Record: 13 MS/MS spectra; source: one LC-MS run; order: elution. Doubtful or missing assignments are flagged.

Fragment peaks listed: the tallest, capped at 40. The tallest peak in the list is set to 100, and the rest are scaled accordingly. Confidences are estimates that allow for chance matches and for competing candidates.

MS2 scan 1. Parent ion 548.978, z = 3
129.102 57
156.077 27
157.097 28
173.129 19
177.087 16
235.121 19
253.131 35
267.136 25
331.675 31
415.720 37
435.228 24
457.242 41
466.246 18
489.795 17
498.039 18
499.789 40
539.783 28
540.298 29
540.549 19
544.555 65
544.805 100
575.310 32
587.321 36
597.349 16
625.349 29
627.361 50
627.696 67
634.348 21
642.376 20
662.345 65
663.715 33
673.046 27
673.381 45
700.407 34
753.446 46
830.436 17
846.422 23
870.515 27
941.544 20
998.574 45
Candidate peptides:
1) NVRSPAKPVQTITPH - moderate, 80%
2) other - very low, 20%
Interpreted peaks:
- 156.077: y1
- 235.121: y2-H2O
- 253.131: y2
- 597.349: a6
- 625.349: b6
- 753.446: b7

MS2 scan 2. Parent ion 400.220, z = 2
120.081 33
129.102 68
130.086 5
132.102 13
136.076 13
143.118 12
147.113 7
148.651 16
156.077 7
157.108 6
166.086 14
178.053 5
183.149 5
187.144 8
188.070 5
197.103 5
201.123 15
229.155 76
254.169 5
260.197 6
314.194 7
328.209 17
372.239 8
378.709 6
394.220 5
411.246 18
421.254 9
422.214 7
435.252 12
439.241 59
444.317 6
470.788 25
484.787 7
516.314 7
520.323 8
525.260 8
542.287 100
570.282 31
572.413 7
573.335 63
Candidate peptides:
1) RGPQMPL with an M+1 precursor - high, 95%
Elemental formula: C34H59N11O9S; Protein match: Protein transport protein Sec23A (SEC23A, Q15436); Taxon: Homo sapiens; Stretches of unproven order: R1-Q4
Interpreted peaks:
- 132.102: y1
- 197.103: b2-NH3
- 229.155: y2
- 411.246: a4
- 422.214: b4-NH3
- 439.241: b4
- 542.287: a5
- 570.282: b5

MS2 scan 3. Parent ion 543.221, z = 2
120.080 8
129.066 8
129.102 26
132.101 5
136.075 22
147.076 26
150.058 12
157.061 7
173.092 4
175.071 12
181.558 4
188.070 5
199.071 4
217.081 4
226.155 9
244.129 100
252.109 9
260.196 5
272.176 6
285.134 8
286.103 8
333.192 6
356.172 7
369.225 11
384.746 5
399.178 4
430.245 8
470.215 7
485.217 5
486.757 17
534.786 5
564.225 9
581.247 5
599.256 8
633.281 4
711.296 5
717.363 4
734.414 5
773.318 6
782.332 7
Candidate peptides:
1) SSEAFHNYM - very high, 99%
Elemental formula: C47H64N12O16S; Protein match: Reticulon-3 (RTN3, O95197); Taxon: Homo sapiens; Stretches of unproven order: H6-N7
Interpreted peaks:
- 120.080: imm. F
- 136.075: imm. Y
- 147.076: a2
- 150.058: y1
- 157.061: b2-H2O
- 175.071: b2
- 286.103: b3-H2O
- 356.172: int AFH
- 399.178: int FHN
- 470.215: int AFHN
- 485.217: int EAFH
- 564.225: y4
- 711.296: y5
- 773.318: b7
- 782.332: y6

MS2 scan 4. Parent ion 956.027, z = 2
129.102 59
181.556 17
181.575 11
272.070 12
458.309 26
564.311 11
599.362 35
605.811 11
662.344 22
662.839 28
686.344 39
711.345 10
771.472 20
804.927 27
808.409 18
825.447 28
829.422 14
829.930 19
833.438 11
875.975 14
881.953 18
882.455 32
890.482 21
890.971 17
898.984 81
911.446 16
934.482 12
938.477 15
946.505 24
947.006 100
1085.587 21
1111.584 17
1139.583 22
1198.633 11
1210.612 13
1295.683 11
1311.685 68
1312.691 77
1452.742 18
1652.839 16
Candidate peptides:
1) IKNSRPEANEALERGLL with an M+1 precursor - very high, 99%
Elemental formula: C81H140N26O27; Protein match: Chloride intracellular channel protein 4 (CLIC4, Q9Y696); Taxon: Homo sapiens; Stretches of unproven order: K2-R5, P6-E7, A8-E10, L12-E13
Interpreted peaks:
- 458.309: y4
- 599.362: b5
- 605.811: b11(2+)
- 771.472: y7
- 804.927: b14(2+)
- 825.447: b7
- 833.438: b15(2+)
- 890.482: y16-NH3(2+)
- 898.984: y16(2+)
- 947.006: precursor-NH3(2+)
- 1085.587: y10
- 1111.584: a10
- 1139.583: b10
- 1210.612: b11
- 1311.685: y12
- 1312.691: y12+i
- 1452.742: b13

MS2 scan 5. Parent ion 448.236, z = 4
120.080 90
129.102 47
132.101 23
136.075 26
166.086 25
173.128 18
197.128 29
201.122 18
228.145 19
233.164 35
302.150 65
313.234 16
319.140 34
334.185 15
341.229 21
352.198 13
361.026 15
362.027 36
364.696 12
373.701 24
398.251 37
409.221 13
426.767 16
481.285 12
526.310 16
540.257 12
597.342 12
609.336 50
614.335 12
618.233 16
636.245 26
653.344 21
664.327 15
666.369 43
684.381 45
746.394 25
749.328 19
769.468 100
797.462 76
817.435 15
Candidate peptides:
1) RAIGTDEDLAHSSIRF with an M+2 precursor - high, 90%
Elemental formula: C76H122N24O26; Protein match: Cysteine desulfurase (NFS1, Q9Y697); Taxon: Homo sapiens; Stretches of unproven order: R1-A2, T5-D6, E7-L9, S12-R15
Interpreted peaks:
- 120.080: imm. F
- 166.086: y1
- 228.145: b2
- 313.234: a3
- 341.229: b3
- 364.696: y6-H2O(2+)
- 373.701: y6(2+)
- 398.251: b4
- 409.221: y7(2+)
- 481.285: b5-H2O
- 609.336: y5
- 614.335: b6
- 746.394: y6
- 817.435: y7

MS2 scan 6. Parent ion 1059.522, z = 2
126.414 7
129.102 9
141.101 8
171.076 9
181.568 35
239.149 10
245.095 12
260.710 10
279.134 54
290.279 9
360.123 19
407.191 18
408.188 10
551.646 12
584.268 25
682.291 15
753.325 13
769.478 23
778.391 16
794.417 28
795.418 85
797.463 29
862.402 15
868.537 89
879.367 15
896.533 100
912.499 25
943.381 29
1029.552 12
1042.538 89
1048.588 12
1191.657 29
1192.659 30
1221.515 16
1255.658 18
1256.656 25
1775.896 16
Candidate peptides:
1) VRDAKNLVPM[+15.9949]DPNGLSDPY with an M+1 precursor - low, 50%
2) VRDAKNLVP[+15.9949]MDPNGLSDPY with an M+1 precursor - very low, 5%
3) other - low, 45%
Interpreted peaks, taking the likeliest candidate:
- 239.149: b2-NH3
- 279.134: y2
- 360.123: int PM[+15.9949]D
- 584.268: int PNGLSD
- 797.463: b7
- 862.402: y8
- 868.537: a8
- 896.533: b8
- 1191.657: b11-CH4SO
- 1192.659: b11-CH4SO+i
- 1221.515: y11
- 1255.658: b11
- 1256.656: b11+i

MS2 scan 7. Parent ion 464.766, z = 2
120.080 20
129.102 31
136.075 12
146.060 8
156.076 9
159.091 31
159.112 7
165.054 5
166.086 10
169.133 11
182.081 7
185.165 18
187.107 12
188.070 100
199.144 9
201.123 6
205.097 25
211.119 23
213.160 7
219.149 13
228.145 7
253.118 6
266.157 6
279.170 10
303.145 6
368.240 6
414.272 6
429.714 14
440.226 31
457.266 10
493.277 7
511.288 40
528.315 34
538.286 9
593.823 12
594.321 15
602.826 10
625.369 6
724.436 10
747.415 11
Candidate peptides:
1) KATLNPVW - very high, 99%
Elemental formula: C44H69N11O11; Protein match: Protein kinase C gamma type (PRKCG, P05129); Taxon: Homo sapiens; Stretches of unproven order: K1-L4
Interpreted peaks:
- 159.091: imm. W
- 205.097: y1
- 414.272: b4
- 511.288: b5-NH3
- 528.315: b5
- 625.369: b6
- 724.436: b7

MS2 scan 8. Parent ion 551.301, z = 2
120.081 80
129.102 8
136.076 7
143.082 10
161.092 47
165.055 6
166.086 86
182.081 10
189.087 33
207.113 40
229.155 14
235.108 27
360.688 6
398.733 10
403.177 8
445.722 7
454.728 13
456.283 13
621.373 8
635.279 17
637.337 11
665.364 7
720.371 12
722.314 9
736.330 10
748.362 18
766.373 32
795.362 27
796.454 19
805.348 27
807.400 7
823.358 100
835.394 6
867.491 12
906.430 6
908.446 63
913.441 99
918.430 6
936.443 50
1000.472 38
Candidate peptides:
1) SFAPDKPGGIL - low, 55%
2) other - low, 45%
Interpreted peaks:
- 120.081: imm. F
- 207.113: a2
- 235.108: b2
- 398.733: y8(2+)
- 456.283: y5
- 796.454: y8
- 867.491: y9

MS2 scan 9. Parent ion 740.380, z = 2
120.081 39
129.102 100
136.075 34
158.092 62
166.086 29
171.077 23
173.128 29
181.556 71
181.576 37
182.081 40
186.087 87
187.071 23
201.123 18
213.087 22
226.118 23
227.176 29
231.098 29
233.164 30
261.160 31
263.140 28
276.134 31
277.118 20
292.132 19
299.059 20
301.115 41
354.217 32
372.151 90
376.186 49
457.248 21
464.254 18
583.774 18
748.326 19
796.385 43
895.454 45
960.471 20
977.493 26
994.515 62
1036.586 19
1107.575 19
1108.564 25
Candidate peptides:
1) NADAIVVKLNSGDY with an M+1 precursor - very high, 99%
Elemental formula: C64H103N17O23; Protein match: Staphylococcal nuclease domain-containing protein 1 (SND1, Q7KZF4); Taxon: Homo sapiens; Stretches of unproven order: N1-A2, K8-D13
Interpreted peaks:
- 136.075: imm. Y
- 158.092: a2
- 182.081: y1
- 186.087: b2
- 301.115: b3
- 372.151: b4
- 796.385: y7
- 895.454: y8
- 977.493: y9-NH3
- 994.515: y9

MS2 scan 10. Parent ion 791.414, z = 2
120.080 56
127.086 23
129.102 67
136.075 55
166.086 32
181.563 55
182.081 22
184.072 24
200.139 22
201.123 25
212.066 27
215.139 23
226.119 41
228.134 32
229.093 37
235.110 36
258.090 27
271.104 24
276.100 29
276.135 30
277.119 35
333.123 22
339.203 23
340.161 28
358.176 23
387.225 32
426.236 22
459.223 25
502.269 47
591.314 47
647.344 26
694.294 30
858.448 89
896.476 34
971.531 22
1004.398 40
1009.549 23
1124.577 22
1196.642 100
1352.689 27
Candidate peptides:
1) AGANAPQLPNPEVRF with an M+1 precursor - high, 90%
Elemental formula: C70H109N21O21; Protein match: Ubiquilin-2 (UBQLN2, Q9UHD9); Taxon: Homo sapiens; Stretches of unproven order: A1-A5, P6-Q7, P9-N10, P11-R14
Interpreted peaks:
- 120.080: imm. F
- 166.086: y1
- 339.203: int PQL
- 647.344: y5
- 858.448: y7
- 971.531: y8
- 1196.642: y10

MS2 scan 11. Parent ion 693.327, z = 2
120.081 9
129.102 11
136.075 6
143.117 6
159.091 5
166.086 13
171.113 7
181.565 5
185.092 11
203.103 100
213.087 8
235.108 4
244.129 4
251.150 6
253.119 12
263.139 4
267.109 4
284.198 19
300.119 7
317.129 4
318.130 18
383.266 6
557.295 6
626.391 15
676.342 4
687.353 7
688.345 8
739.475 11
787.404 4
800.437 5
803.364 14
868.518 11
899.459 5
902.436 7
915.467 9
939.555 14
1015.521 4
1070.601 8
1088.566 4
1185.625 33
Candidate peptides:
1) KEAVC[+57.0215]VIDMSSF - high, 90%
Elemental formula: C59H96N14O20S2; Protein match: Pyruvate dehydrogenase phosphatase regulatory subunit, mitochondrial (PDPR, Q8NCN5); Taxon: Homo sapiens; Stretches of unproven order: K1-V6, M9-S10
Interpreted peaks:
- 120.081: imm. F
- 166.086: y1
- 235.108: y2-H2O
- 253.119: y2
- 687.353: b6
- 800.437: b7
- 915.467: b8

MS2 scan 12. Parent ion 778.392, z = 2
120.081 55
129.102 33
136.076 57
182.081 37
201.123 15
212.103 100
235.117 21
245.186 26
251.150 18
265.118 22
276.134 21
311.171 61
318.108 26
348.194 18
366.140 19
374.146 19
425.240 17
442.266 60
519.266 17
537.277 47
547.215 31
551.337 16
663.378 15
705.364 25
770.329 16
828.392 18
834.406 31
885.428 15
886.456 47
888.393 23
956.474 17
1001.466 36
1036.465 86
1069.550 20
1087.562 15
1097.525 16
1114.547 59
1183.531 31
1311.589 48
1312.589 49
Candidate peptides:
1) HIGQTPAESDFQLL - very high, 99%
Elemental formula: C69H106N18O23; Protein match: FERM, ARHGEF and pleckstrin domain-containing protein 1 (FARP1, Q9Y4F1); Taxon: Homo sapiens; Stretches of unproven order: H1-I2, G3-T5, P6-A7, S9-D10
Interpreted peaks:
- 120.081: imm. F
- 245.186: y2
- 251.150: b2
- 519.266: b5-H2O
- 537.277: b5
- 705.364: b7
- 834.406: b8
- 1036.465: b10
- 1183.531: b11
- 1311.589: b12
- 1312.589: b12+i

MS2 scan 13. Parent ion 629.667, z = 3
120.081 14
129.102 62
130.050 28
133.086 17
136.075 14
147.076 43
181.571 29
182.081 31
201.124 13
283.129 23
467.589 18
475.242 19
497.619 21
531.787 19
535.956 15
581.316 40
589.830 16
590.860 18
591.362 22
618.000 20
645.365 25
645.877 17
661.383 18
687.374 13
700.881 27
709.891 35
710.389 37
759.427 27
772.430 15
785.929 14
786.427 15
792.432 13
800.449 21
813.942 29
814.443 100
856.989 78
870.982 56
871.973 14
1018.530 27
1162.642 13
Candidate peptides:
1) SQKR[+28.0313]YEEIVKEVSTY - low, 60%
2) SQK[+28.0313]RYEEIVKEVSTY - very low, 25%
3) other - very low, 15%
Interpreted peaks, taking the likeliest candidate:
- 136.075: imm. Y
- 182.081: y1
- 283.129: y2
- 475.242: b7(2+)
- 531.787: b8(2+)
- 581.316: b9(2+)
- 645.365: b10(2+)
- 700.881: b11-H2O(2+)
- 709.891: b11(2+)
- 710.389: b11(2+)+i
- 759.427: b12(2+)

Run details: Organism of origin: Homo sapiens. The study determines cryo-EM structures of assembled TDP-43 filaments from prefrontal cortex of individuals with type A FTLD-TDP. Mass spectrometry of the sarkosyl-insoluble, pronase-treated filament fraction was used to identify post-translational modifications of assembled TDP-43. The two runs are STAGE-tip fractions of chymotryptic digests; there is no control group. Protein cleavage by chymotrypsin. Acquisition details: instrument Orbitrap Eclipse, fragmentation HCD.